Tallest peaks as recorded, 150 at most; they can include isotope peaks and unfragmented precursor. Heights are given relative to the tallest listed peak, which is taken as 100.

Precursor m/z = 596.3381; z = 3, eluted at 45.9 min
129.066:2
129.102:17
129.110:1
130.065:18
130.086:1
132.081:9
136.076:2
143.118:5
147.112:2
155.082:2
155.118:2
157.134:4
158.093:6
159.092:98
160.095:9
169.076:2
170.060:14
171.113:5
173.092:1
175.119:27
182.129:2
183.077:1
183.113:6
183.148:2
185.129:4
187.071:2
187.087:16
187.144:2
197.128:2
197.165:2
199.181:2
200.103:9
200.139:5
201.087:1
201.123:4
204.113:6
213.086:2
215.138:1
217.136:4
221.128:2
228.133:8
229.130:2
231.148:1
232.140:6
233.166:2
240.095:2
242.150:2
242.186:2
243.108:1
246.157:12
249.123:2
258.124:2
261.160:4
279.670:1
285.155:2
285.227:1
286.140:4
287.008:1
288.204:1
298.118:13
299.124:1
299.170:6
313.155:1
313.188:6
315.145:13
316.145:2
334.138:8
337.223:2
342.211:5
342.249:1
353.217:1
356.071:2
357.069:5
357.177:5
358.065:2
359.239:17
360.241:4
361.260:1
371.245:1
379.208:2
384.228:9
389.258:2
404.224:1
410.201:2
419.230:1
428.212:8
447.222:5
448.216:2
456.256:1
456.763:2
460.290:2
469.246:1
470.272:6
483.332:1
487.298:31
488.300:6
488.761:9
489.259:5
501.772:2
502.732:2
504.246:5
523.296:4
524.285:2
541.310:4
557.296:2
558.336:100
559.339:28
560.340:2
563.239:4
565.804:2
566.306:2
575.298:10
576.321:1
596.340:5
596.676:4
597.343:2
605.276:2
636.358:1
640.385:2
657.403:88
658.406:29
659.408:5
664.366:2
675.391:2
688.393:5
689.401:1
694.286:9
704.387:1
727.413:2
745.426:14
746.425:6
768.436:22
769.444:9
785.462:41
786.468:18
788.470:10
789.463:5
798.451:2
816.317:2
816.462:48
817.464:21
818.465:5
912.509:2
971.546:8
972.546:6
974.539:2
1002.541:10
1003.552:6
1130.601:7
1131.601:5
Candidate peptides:
1. KIFADLGAWQVAQLAR, probability 99%
Modifications: none
Precursor error: +1.9 ppm
Intensity explained: 75%
Bond coverage: 12 of 15
Measured neutral mass: 1785.992 Da
Fragment ions:
internal GA 129.066
internal LG-CO 143.118
internal LA-CO 157.134
y1-NH3+ 158.093
W immonium 159.092
W immonium M+1 160.095
internal LG 171.113
y1+ 175.119
internal LA 185.129
internal AD 187.071
internal AQ 200.103
internal QV-CO 200.139
internal QV 228.133
y2-NH3+ 229.130
internal IF-CO 233.166
internal QL 242.150
b2+ 242.186
y2+ 246.157
internal AW 258.124
internal IF 261.160
y5++ 279.670
internal DLG 286.140
internal QVA 299.170
internal AQL 313.188
internal WQ 315.145
internal FAD 334.138
y3-NH3+ 342.211
internal ADLG 357.177
y3+ 359.239
y3+ M+1 360.241
a3+ 361.260
b3-H2O+ 371.245
b3+ 389.258
internal IFAD 447.222
b4+ 460.290
y4-NH3+ 470.272
y4+ 487.298
y4+ M+1 488.300
b9++ 501.772
y5-NH3+ 541.310
b10-NH3++ 557.296
y5+ 558.336
y5+ M+1 559.339
y5+ M+2 560.340
b10++ 565.804
b10++ M+1 566.306
parent+++ 596.340
parent+++ M+1 596.676
y6-NH3+ 640.385
y6+ 657.403
y6+ M+1 658.406
y6+ M+2 659.408
y12++ 664.366
b7-H2O+ 727.413
b7+ 745.426
b7+ M+1 746.425
y7-NH3+ 768.436
y7-NH3+ M+1 769.444
y7+ 785.462
y7+ M+1 786.468
a8+ 788.470
b8-H2O+ 798.451
b8+ 816.462
b8+ M+1 817.464
b8+ M+2 818.465
y8+ 971.546
y8+ M+1 972.546
b9+ 1002.541
b9+ M+1 1003.552
b10+ 1130.601
b10+ M+1 1131.601

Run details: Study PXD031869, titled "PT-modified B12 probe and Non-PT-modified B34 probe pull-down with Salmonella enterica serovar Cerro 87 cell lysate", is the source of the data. Taxon: Salmonella enterica subsp. enterica serovar Cerro. The digestion used trypsin. The instrument in this experiment was Q Exactive.